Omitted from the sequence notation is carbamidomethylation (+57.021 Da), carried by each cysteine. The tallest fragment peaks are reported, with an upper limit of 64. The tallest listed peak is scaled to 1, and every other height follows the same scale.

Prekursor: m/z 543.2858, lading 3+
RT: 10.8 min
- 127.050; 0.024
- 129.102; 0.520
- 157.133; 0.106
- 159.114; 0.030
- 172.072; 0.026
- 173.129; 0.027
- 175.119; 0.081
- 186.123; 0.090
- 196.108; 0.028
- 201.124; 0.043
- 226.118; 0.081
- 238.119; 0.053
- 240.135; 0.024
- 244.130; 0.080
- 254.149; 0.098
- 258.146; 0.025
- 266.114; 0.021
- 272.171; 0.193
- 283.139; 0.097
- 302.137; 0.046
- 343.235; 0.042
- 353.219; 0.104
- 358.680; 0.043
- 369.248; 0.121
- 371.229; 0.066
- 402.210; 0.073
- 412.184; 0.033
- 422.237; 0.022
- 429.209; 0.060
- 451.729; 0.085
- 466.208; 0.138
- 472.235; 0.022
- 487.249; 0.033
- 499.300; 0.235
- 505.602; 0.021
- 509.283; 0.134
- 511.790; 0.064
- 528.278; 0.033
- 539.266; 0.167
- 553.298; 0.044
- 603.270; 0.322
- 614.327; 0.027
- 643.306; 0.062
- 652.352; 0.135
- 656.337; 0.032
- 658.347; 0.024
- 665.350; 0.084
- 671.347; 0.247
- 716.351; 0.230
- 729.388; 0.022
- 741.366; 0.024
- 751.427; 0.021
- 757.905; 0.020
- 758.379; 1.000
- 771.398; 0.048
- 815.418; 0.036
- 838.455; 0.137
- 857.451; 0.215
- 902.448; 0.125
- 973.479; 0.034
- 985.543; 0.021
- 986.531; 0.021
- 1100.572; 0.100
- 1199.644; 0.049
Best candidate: NGKEVDKVSGDNIPR
Estimated confidence: 99%
Monoisotopic mass: 1626.8325 Da
Precursor mass error: +1.9 ppm
Backbone bonds with an ion: 11 of 14
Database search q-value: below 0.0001
Protein match: PITH domain-containing protein (SMACR_05952, A0A8S8ZSY9)
Residues: 143-157
Taxon: Sordaria macrospora
Peak identities: y1 (175.119), y2 (272.171), y4 (499.300), y5 (614.327), y6 (671.347), y7 (758.379), y8 (857.451), y9 (985.543), y10 (1100.572), y11 (1199.644), b2 (172.072), b4 (429.209), b5 (528.278), b6 (643.306), b7 (771.398), y12-NH3^2 (656.337), b3-NH3 (283.139), b4-NH3 (412.184), int. GK (186.123), int. KE-H2O (240.135), int. DK (244.130), int. KE (258.146)

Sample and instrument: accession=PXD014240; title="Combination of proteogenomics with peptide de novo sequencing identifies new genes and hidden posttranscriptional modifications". The sample was obtained from Sordaria macrospora. Recorded for this sample: strain: R19027 (wild type); genotype: wild type; genome: PRJNA391581; material: mycelium; time: 7 days; medium: BMM liquid medium; method: trypsin digestion, pH 8. The peptides result from digestion with trypsin.